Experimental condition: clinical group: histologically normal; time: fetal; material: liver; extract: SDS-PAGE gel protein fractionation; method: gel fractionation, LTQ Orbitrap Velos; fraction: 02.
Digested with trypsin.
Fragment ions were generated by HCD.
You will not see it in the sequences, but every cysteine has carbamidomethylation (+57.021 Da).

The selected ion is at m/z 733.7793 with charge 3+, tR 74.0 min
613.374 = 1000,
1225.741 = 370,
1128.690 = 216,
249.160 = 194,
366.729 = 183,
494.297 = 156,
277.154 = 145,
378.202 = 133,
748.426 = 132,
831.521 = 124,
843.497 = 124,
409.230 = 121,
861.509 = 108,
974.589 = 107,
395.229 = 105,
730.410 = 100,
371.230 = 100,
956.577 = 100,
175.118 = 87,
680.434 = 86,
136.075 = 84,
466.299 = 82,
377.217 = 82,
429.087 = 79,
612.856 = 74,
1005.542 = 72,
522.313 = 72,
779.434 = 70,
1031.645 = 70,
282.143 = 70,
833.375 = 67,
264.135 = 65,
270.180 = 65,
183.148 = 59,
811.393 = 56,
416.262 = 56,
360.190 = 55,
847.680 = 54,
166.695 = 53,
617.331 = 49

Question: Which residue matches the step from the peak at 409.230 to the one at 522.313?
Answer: The residue matching the gap of 113.083 is leucine or isoleucine (L/I), residue mass 113.084.

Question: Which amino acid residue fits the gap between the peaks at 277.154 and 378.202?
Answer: Measured gap 101.048 versus residue mass 101.048: a match to threonine (T).

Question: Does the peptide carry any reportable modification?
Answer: No, there is none to report.

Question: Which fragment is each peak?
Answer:
ion	m/z
y1	175.118
y3	409.230
y4	522.313
y6++	366.729
y7	831.521
y7++	416.262
y9	1031.645
y10	1128.690
y11	1225.741
y11++	613.374
b2	277.154
b3	378.202
b7	748.426
b8	861.509
b9	974.589
b3-H2O	360.190
b7-H2O	730.410
b8-H2O	843.497
b9-H2O	956.577
a2	249.160
PPS-H2O internal	264.135
GVL internal	270.180
PPS internal	282.143
LTGV internal	371.230
IPPS internal	395.229
PPSIV internal	494.297
imm Y	136.075

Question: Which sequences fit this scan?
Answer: IYTLTGVLIPPSIVPILPHR (99%)

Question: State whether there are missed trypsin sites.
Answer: There are none.

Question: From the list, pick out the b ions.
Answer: b2, b3, b7, b8 and b9.